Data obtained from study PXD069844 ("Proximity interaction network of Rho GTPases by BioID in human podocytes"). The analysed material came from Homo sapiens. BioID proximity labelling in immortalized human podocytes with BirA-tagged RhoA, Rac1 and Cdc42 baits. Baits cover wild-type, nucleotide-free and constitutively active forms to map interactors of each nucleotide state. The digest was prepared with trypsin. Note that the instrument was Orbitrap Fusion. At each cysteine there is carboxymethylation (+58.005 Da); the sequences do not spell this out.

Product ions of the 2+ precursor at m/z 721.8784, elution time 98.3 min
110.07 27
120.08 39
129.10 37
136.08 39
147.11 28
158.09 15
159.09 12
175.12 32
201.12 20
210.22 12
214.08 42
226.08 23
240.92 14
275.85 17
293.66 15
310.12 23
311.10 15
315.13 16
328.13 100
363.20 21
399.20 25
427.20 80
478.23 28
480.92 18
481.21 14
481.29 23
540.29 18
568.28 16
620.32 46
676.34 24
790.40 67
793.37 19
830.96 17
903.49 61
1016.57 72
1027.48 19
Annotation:
ion	m/z
y1 +K	147.11
y7	790.40
y8 +L	903.49
y9 +L	1016.57
b2 +(fo)-GQ	214.08
b3 +N	328.13
b4 +V	427.20
b5 +L	540.29
y1-H2O	129.10
b3-H2O	310.12
b3-NH3	311.10
a4	399.20
Top hit: (fo)-GQNVLLTENAEVK
Confidence: strong
Monoisotopic mass: 1441.7413 Da | Mass error: +0.7 ppm | Cleavages seen: 6 of 12 | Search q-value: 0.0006 | Neutral mass: 1441.742 Da